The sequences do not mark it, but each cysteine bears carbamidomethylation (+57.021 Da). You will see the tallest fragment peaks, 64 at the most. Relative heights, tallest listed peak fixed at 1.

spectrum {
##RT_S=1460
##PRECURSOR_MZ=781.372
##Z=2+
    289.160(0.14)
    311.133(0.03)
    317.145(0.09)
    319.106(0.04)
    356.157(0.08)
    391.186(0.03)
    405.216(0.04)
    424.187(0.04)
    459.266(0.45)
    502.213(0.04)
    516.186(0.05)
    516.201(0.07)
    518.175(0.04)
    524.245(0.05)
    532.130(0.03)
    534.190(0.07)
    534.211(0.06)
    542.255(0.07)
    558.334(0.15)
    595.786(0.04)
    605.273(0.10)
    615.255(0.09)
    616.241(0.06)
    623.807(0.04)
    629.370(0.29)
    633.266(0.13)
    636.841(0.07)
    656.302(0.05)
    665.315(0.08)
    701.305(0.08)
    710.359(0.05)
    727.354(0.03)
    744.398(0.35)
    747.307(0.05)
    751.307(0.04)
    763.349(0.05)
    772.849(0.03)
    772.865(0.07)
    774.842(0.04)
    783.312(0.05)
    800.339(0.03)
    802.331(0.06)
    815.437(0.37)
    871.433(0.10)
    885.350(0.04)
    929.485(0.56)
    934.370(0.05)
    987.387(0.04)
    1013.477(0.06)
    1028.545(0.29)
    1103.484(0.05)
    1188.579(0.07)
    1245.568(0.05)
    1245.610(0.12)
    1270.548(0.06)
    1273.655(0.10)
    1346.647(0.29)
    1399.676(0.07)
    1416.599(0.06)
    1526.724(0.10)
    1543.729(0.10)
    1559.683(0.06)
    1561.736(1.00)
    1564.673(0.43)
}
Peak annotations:
289.160  y2 +NR
459.266  y4 +GL
558.334  y5 +V
629.370  y6 +A
744.398  y7 +D
815.437  y8 +A
929.485  y9 +N
1028.545  y10 +V
1188.579  y11 +C
1245.610  y12 +G
1346.647  y13 +T
317.145  b4
534.190  b6 +GC
633.266  b7 +V
747.307  b8 +N
1103.484  b12
665.315  y13-NH3++
1399.676  y14-H2O
356.157  b5-H2O
516.186  b6-H2O
615.255  b7-H2O
800.339  b9-H2O
987.387  b11-NH3
605.273  a7
772.865  precursor-NH3++
1561.736  precursor
319.106  internal-TGC
Potential peptides:
- GSATGCVNADAVGLNR, firm
Mods: only the fixed ones | Elemental formula: C61H104N22O24S | Theoretical neutral mass: 1560.7315 Da | Protein's organism: Caulobacter vibrioides | Observed mass: 1560.729 Da

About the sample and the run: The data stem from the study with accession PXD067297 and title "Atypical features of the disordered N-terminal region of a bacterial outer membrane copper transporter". Sampled organism(s): Caulobacter vibrioides NA1000. Sample conditions: strain: NA1000; medium: PYE. Protease used: trypsin. The peptides were measured on timsTOF Pro.